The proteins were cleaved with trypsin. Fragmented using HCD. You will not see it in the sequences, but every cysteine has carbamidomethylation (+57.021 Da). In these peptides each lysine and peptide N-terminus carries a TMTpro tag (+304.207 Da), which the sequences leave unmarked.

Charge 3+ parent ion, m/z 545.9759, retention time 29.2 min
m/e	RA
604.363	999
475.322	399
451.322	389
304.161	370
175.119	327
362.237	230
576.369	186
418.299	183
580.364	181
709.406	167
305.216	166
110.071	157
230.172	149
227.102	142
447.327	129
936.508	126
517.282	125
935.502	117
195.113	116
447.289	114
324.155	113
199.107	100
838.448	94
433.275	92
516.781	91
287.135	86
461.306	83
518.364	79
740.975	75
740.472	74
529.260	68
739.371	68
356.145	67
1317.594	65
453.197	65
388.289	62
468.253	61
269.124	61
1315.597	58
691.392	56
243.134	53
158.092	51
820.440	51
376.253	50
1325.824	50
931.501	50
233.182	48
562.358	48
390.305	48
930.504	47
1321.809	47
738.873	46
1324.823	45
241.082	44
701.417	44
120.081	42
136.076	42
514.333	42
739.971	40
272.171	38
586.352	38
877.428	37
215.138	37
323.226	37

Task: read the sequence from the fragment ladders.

A neutral mass of 1634.906 Da follows from the precursor at m/z 545.9759 with charge 3+.

The y ladder begins at 19.018 (water plus a proton) and is read from the C-terminus:
y1 451.322: +432.304 = K(+304.21)
y2 580.364: +129.042 = E
y3 709.406: +129.042 = E
y4 838.448: +129.042 = E
y5 935.502: +97.054 = P
How far from the last y ion to MH+? 700.41 = a stretch that the mass alone does not identify

b fragments, read from the N-terminus, starting with one proton (1.007):
b1 362.237: +361.230 = G with the terminal +304.21
b2 475.322: +113.085 = L/I
b3 604.363: +129.041 = E
b4 701.417: +97.054 = P

Record: peptide GLEPPEEEK, matched; mass 1634.901 Da, calculated. Telling L from I takes more than these masses.

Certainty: secure, 99%
Explained peaks: 604.36 is b3 | 475.32 is b2 | 451.32 is y1 | 362.24 is b1 | 576.37 is a3 | 580.36 is y2 | 709.41 is y3 | 305.22 is tag ion | 227.10 is int(EP) | 447.33 is a2 | 936.51 is y5 M+1 | 935.50 is y5 | 195.11 is int(PP) | 324.16 is int(EPP) | 199.11 is int(EP-CO) | 838.45 is y4 | 516.78 is y6^2 | 356.15 is int(PEE) | 453.20 is int(EPPE) | 468.25 is y5^2 | 691.39 is y3-H2O | 243.13 is int(LE) | 820.44 is y4-H2O | 562.36 is y2-H2O | 701.42 is b4 | 586.35 is b3-H2O | 215.14 is int(LE-CO)